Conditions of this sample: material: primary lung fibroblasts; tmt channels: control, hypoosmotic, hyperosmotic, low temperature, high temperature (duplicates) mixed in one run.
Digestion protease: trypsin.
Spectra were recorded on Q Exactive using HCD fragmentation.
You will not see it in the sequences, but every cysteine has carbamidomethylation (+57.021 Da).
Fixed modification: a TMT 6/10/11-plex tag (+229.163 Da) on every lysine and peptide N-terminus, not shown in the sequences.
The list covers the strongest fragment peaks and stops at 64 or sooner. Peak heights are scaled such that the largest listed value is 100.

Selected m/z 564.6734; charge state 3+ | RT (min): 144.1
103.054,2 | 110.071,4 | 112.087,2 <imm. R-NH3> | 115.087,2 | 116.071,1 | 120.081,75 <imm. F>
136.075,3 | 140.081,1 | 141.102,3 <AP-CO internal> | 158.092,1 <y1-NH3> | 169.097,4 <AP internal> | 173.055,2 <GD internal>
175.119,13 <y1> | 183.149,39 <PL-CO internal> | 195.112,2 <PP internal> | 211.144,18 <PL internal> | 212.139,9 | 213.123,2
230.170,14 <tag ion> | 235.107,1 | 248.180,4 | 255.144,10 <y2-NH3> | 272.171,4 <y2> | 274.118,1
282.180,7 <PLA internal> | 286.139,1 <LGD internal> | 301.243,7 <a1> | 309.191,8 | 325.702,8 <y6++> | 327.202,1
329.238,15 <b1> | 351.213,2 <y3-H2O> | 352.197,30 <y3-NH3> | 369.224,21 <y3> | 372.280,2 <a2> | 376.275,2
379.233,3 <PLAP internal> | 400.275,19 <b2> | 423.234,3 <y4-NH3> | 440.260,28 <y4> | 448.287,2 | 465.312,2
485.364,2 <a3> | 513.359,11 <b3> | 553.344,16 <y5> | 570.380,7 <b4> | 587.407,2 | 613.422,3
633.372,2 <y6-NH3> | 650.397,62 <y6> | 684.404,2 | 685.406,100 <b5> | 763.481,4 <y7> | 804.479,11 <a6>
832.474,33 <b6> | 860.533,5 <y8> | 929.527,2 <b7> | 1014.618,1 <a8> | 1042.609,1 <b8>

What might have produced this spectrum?
VALGDFPLPLAPPR
Est. probability: 99%
Lower-ranked matches: n/a

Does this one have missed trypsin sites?
None present.

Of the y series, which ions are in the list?
y1, y2, y3, y4, y5, y6, y7 and y8.

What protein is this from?
Protein crumbs homolog 2 (Crb2, Q80YA8), residues 1014 to 1027.